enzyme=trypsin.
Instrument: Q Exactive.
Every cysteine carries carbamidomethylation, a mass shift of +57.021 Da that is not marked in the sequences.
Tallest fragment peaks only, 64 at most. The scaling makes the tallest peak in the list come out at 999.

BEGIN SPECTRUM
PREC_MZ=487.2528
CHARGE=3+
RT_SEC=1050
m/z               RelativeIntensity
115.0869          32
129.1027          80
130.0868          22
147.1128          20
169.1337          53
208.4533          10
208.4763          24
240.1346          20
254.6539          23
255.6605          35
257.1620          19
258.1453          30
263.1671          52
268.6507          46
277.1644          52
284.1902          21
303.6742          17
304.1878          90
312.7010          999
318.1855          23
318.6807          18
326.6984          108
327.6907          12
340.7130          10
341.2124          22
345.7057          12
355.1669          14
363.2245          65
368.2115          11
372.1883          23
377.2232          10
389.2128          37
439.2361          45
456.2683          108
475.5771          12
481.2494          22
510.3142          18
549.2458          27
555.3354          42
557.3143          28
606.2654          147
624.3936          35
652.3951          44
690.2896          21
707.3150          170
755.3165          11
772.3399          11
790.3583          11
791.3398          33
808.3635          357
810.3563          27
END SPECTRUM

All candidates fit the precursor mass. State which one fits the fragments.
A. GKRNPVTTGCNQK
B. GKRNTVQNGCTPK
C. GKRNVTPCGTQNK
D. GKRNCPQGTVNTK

A
Matched b and y ion counts: 11 for A, 3 for B, 6 for C and 2 for D.

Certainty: confident, 99%
Fragment ions: 808.3635 y_7 | 707.3150 y_6 | 606.2654 y_5 | 326.6984 b_6^2 | 456.2683 b_4 | 129.1027 y_1-H2O | 277.1644 b_5^2 | 268.6507 b_5-NH3^2 | 652.3951 b_6 | 389.2128 y_3 | 624.3936 a_6 | 791.3398 y_7-NH3 | 258.1453 y_2-NH3 | 549.2458 y_4 | 372.1883 y_3-NH3 | 318.1855 b_6-NH3^2 | 130.0868 y_1-NH3 | 481.2494 p-H2O^3 | 690.2896 y_6-NH3 | 147.1128 y_1 | 257.1620 y_2-H2O | 790.3583 y_7-H2O | 377.2232 b_7^2